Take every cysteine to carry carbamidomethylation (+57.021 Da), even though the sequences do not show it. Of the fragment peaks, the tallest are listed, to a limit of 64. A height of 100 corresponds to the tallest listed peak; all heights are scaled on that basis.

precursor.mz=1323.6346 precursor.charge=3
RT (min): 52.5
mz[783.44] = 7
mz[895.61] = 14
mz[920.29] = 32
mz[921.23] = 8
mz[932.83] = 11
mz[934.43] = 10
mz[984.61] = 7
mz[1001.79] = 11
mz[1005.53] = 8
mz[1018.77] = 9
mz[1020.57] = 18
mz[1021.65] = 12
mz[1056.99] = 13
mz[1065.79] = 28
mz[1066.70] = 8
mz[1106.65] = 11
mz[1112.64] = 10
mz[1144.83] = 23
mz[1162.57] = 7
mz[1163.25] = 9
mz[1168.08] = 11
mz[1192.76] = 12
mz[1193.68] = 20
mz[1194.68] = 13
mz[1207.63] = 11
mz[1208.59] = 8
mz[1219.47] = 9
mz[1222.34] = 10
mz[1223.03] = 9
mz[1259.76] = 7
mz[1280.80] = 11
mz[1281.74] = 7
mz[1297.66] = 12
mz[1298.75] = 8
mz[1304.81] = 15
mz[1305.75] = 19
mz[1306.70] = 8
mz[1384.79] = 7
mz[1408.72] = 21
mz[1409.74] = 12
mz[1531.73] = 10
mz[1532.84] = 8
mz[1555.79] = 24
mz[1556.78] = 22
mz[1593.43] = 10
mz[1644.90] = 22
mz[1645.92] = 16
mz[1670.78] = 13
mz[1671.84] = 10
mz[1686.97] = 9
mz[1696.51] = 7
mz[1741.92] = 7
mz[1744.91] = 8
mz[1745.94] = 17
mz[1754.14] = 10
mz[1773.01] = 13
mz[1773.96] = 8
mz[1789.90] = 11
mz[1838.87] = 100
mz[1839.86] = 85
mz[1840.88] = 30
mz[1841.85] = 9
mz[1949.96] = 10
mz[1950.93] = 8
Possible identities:
  KLGQVAWSNQGGASFLGASAAQPADFSQSTADEIDSEVK as its M+1 isotope, likely
  KLGQVAWSNQGGASFLGASAAQ[+0.9840]PADFSQSTADEIDSEVK, long shot
  KLGQVAWSNQGGASFLGASAAQPADFSQ[+0.9840]STADEIDSEVK, long shot
Neutral mass: 3967.882 Da (M+1 peak)
Fragment matches, taking the likeliest candidate: 783.44 [b7] | 920.29 [y17(2+)] | 934.43 [y8] | 984.61 [b9] | 1001.79 [b21(2+)] | 1005.53 [y9] | 1065.79 [b22(2+)] | 1106.65 [y10] | 1112.64 [b10] | 1162.57 [y23(2+)] | 1193.68 [y11] | 1194.68 [y11 13C] | 1219.47 [y24(2+)] | 1280.80 [b26(2+)] | 1297.66 [b13] | 1298.75 [b13 13C] | 1384.79 [b14] | 1408.72 [y13] | 1409.74 [y13 13C] | 1531.73 [b15] | 1532.84 [b15 13C] | 1555.79 [y14] | 1556.78 [y14 13C] | 1593.43 [y32(2+)] | 1644.90 [b16] | 1645.92 [b16 13C] | 1670.78 [y15] | 1671.84 [y15 13C] | 1696.51 [b34(2+)] | 1741.92 [y16] | 1754.14 [b35(2+)] | 1773.01 [b18] | 1773.96 [b18 13C] | 1838.87 [y17] | 1839.86 [y17 13C] | 1949.96 [y18-17] | 1950.93 [y18-17 13C]

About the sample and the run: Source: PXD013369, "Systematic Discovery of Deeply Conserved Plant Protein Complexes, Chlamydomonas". The analysed material came from Chlamydomonas reinhardtii. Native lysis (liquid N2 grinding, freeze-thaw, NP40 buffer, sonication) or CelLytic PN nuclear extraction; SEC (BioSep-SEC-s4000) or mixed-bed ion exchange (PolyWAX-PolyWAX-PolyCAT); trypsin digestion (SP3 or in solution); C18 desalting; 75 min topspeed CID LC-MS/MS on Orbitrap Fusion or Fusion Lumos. The sample: run type: fraction series; material: whole cells; fraction: 50. The protease here was trypsin. The spectra were recorded with CID fragmentation. The fragment scans are low resolution (about ±0.5 m/z).